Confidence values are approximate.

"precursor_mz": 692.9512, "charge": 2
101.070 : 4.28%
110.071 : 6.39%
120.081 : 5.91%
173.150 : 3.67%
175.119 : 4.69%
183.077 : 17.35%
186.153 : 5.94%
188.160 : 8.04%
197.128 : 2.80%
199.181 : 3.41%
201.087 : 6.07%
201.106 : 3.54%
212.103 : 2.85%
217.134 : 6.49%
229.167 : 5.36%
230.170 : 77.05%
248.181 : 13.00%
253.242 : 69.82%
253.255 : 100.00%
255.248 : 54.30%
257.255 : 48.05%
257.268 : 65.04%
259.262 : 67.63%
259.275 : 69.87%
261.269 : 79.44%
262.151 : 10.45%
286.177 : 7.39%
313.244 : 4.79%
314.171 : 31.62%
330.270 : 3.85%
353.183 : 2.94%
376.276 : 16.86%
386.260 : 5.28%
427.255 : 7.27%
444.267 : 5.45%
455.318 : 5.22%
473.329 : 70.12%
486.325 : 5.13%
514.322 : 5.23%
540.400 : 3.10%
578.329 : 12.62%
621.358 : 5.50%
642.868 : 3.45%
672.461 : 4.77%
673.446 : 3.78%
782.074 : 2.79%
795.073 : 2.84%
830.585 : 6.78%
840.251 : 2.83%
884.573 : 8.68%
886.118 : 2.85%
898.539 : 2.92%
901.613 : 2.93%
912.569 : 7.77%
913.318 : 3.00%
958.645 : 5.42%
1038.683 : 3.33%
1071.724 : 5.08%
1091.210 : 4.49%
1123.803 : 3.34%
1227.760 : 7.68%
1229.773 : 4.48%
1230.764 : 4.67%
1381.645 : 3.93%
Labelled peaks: 230.170 -> whole tag; 473.329 -> y2; 314.171 -> b3; 183.077 -> b2-18; 376.276 -> y1; 884.573 -> a6; 912.569 -> b6; 286.177 -> a3; 427.255 -> b4; 830.585 -> y3; 201.087 -> b2; 958.645 -> y4; 455.318 -> y2-18; 1071.724 -> y5; 101.070 -> immonium Q
Putative peptide: (ac)-SALLQK(tmt)PK(tmt)
Probability correct: 0.99
Also possible: n/a
Molecular formula: C58[13C]8H115N13[15N]2O16
Calculated monoisotopic mass: 1383.8855 Da
Bond coverage: 6 of 7
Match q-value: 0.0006
Protein's organism: Mytilus galloprovincialis

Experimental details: In terms of species, the sample is from Mytilus galloprovincialis. Sample details: material: oocytes; multiplexed conditions: seawater control, DMSO 1.5 M, ethylene glycol 1.5 M, each cryoprotectant with flash freezing or monitored slow freezing; fraction: 6. Peptides were generated by digestion with trypsin. MS/MS acquired on LTQ Orbitrap Elite.